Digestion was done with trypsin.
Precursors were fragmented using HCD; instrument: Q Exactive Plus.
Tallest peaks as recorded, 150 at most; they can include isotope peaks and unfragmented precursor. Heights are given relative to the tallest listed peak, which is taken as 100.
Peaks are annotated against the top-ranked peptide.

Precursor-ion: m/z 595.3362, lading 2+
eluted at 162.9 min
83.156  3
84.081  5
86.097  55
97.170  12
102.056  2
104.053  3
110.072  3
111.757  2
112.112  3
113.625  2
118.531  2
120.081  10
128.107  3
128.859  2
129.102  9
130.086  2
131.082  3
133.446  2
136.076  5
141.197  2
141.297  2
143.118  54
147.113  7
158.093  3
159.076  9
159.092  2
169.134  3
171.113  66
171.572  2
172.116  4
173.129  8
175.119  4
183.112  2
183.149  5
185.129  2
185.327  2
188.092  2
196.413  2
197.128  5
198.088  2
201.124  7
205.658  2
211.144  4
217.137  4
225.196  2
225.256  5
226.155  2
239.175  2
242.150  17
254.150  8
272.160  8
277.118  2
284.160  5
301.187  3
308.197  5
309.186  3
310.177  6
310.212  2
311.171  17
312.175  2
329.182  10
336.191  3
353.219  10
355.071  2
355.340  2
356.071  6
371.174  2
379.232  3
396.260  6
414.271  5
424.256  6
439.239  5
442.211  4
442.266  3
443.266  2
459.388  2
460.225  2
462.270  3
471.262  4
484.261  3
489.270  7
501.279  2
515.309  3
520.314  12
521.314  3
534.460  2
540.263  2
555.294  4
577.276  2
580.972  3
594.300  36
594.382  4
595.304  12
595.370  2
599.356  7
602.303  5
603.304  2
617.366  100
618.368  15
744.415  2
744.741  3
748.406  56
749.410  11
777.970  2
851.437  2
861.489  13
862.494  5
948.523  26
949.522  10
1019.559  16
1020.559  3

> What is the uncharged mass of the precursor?
Multiplying (m/z − 1.00728) by 2 gives a neutral mass of 1188.658 Da.

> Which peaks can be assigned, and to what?
  147.113 y1
  310.177 y2
  520.314 y4
  617.366 y5
  309.186 y5^2+
  748.406 y6
  861.489 y7
  948.523 y8
  1019.559 y9
  171.113 b2
  242.150 b3
  329.182 b4
  442.266 b5
  129.102 y1-H2O
  130.086 y1-NH3
  501.279 y9-H2O^2+
  311.171 b4-H2O
  424.256 b5-H2O
  555.294 b6-H2O
  143.118 a2
  301.187 a4
  414.271 a5
  131.082 AS-CO internal
  159.076 AS internal
  173.129 SI-CO internal
  183.112 SI-H2O internal
  183.149 PI-CO internal
  185.129 LA internal
  201.124 SI internal
  211.144 PI internal
  254.150 LAS-H2O internal
  272.160 LAS internal
  308.197 PPI internal
  439.239 IMPP internal
  471.262 PPIY internal
  84.081 Imm-K-NH3
  86.097 Imm-L/I
  104.053 Imm-M
  136.076 Imm-Y
  172.116 b2 isotope
  312.175 b4-H2O isotope
  521.314 y4 isotope
  618.368 y5 isotope
  749.410 y6 isotope
  862.494 y7 isotope
  949.522 y8 isotope
  1020.559 y9 isotope

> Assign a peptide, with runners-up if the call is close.
GLASIMPPIYK (99%)

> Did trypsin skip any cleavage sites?
Zero.

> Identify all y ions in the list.
y1, y2, y4, y5, y6, y7, y8 and y9.